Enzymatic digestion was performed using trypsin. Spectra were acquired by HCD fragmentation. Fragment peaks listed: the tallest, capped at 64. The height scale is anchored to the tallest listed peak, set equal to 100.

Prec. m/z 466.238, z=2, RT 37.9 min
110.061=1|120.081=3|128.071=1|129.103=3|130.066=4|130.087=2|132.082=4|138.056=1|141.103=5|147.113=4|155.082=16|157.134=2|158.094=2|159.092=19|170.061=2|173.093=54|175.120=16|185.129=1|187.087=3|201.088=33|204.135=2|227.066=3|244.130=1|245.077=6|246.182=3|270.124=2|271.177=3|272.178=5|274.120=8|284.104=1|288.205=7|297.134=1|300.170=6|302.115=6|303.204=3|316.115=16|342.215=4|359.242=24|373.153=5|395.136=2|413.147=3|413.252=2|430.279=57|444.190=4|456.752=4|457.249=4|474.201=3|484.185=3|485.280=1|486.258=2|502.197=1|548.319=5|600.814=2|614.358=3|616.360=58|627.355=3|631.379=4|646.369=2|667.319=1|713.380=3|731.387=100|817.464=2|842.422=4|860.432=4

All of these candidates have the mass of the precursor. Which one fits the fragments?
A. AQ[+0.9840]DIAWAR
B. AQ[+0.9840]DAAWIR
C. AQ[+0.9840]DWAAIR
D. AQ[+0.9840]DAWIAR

C, sequence AQ[+0.9840]DWAAIR. Matched b and y ions stand at 6 for A, 7 for B, 10 for C and 7 for D.

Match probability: 99%
Ions assigned:
157.134,internal AI-CO
158.094,y1-NH3+
159.092,imm(W)
173.093,a2+
175.120,y1+
185.129,internal AI
201.088,b2+
245.077,internal Q[+0.9840]D
271.177,y2-NH3+
274.120,internal DW-CO
288.205,y2+
300.170,y5-NH3++
302.115,internal DW
316.115,b3+
342.215,y3-NH3+
359.242,y3+
373.153,internal DWA
413.252,y4-NH3+
430.279,y4+
444.190,internal DWAA
474.201,a4+
484.185,b4-H2O+
502.197,b4+
616.360,y5+
713.380,y6-H2O+
731.387,y6+
842.422,y7-H2O+
860.432,y7+